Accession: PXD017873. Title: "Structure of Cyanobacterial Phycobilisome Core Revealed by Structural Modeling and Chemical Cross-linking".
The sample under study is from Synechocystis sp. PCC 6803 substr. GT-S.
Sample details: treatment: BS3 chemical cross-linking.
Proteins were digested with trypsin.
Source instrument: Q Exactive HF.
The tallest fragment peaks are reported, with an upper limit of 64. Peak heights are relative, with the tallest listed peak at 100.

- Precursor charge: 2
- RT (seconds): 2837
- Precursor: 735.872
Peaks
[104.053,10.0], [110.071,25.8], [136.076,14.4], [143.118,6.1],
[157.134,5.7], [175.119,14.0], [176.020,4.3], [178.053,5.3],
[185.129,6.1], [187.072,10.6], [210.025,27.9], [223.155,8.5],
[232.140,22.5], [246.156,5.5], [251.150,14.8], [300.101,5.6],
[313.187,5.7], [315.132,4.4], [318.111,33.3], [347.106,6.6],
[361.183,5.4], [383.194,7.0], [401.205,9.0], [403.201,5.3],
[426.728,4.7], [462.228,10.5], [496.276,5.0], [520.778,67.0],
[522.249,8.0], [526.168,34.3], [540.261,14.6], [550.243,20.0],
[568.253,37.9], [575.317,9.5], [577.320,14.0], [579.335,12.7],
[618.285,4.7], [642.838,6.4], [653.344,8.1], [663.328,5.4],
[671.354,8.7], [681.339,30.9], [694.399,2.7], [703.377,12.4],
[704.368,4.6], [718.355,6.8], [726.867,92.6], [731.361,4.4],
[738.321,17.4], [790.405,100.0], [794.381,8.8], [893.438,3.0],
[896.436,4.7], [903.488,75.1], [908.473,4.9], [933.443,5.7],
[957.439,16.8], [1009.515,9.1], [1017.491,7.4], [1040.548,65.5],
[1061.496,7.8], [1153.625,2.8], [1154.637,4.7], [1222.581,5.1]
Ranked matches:
- EGMIHISQLTEGR	99%
Modified residues: none
Chemical formula: C61H103N19O21S
Calculated monoisotopic mass: 1469.7297 Da
Matched intensity: 74%
Bond coverage: 12 of 12
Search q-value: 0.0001
Source protein: Polyribonucleotide nucleotidyltransferase (pnp, P72659)
Taxon: Synechocystis sp.
Measured neutral mass: 1469.729 Da
Residues the ladder does not order: none
What each peak is: 104.053: Imm-M, 110.071: Imm-H, 175.119: y(1), 187.072: b(2), 223.155: internal IH-CO, 232.140: y(2), 251.150: internal IH, 300.101: b(3)-H2O, 318.111: b(3), 361.183: y(3), 401.205: internal LTEG, 462.228: y(4), 520.778: y(9)++, 540.261: a(5), 550.243: b(5)-H2O, 568.253: b(5), 575.317: y(5), 577.320: y(10)++, 642.838: y(11)++, 653.344: a(6), 663.328: b(6)-H2O, 671.354: y(12)++, 681.339: b(6), 703.377: y(6), 726.867: precursor-H2O++, 790.405: y(7), 896.436: b(8), 903.488: y(8), 1009.515: b(9), 1040.548: y(9), 1153.625: y(10), 1222.581: b(11)-NH3